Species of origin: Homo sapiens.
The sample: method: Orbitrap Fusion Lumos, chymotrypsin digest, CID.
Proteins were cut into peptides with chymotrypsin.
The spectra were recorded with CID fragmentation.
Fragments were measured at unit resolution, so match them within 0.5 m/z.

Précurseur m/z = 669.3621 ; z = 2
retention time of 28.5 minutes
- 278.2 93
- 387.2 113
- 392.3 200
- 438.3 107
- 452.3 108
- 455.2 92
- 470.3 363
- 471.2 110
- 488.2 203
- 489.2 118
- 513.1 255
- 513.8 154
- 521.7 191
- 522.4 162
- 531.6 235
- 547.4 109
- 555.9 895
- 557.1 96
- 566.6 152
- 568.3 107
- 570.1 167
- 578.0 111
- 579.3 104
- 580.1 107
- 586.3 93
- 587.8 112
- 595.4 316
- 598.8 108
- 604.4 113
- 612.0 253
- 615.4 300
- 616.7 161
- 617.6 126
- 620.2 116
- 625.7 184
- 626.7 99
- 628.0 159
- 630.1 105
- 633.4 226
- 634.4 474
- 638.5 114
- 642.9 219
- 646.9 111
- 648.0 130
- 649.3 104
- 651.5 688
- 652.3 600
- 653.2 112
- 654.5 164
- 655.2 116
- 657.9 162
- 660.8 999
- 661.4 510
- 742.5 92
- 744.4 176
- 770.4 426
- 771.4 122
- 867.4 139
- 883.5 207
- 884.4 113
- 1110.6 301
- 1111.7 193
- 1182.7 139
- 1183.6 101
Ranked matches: {"NINLLGTKEQAH": 0.99}
Chemical formula: C57H96N18O19
Theoretical neutral mass: 1336.7099 Da
Error: -0.2 ppm
Intensity explained: 27%
Cleavages seen: 4 of 11
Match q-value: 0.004
Specificity: one end was not made by the enzyme
Marked peaks: y7+ = 770.4, y8+ = 883.5, y10+ = 1110.6, y10++ = 555.9, b4+ = 455.2, b5+ = 568.3, b11+ = 1182.7, b4-NH3+ = 438.3, precursor-H2O++ = 660.8, y7+ iso1 = 771.4, y8+ iso1 = 884.4, b11+ iso1 = 1183.6